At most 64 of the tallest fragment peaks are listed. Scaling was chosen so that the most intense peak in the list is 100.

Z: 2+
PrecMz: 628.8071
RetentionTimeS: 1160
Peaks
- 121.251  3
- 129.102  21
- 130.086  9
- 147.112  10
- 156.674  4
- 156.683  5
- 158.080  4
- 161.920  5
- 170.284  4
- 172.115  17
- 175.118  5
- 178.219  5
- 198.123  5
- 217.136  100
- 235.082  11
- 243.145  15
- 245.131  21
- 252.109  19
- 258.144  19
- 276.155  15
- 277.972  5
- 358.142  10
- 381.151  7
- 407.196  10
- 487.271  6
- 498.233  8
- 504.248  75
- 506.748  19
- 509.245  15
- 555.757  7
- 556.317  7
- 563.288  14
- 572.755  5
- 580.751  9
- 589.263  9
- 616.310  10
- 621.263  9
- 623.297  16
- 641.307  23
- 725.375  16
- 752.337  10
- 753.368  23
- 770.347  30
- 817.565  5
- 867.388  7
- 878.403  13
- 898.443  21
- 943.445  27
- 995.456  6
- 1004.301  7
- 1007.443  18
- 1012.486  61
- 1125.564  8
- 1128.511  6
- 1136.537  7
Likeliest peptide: MINKEHPMEK
Confidence in the match: 0.99
PTMs: none
Formula: C53H89N15O16S2
Monoisotopic mass: 1255.6053 Da
Precursor mass error: -4.5 ppm
Share of listed intensity explained: 72%
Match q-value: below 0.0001
Species: Flavobacterium johnsoniae
Measured neutral mass: 1255.600 Da
Order not fixed by the main ion series: none
Peak assignments: [(217.136, "a2"), (504.248, "y4"), (1012.486, "y8"), (770.347, "y6"), (641.307, "y5"), (753.368, "b6"), (129.102, "y1-H2O"), (898.443, "y7"), (245.131, "b2"), (258.144, "y2-H2O"), (506.748, "y8^2+"), (725.375, "a6"), (623.297, "y5-H2O"), (276.155, "y2"), (509.245, "int(NKEH)"), (243.145, "int(NK)"), (563.288, "y9^2+"), (407.196, "y3"), (358.142, "int(PME)"), (752.337, "y6-H2O"), (147.112, "y1"), (616.310, "b5"), (130.086, "y1-NH3"), (498.233, "y8-NH3^2+"), (1125.564, "y9"), (555.757, "b9^2+"), (995.456, "y8-NH3"), (487.271, "b4")]

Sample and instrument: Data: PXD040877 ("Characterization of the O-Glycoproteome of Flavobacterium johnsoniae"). Sample: Flavobacterium johnsoniae UW101. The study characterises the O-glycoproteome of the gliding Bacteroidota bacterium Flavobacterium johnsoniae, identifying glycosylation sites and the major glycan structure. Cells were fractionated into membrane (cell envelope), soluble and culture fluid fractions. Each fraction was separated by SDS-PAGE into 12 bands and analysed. Enzyme used for proteolysis: trypsin. Tandem mass spectra were obtained on Orbitrap Fusion Lumos.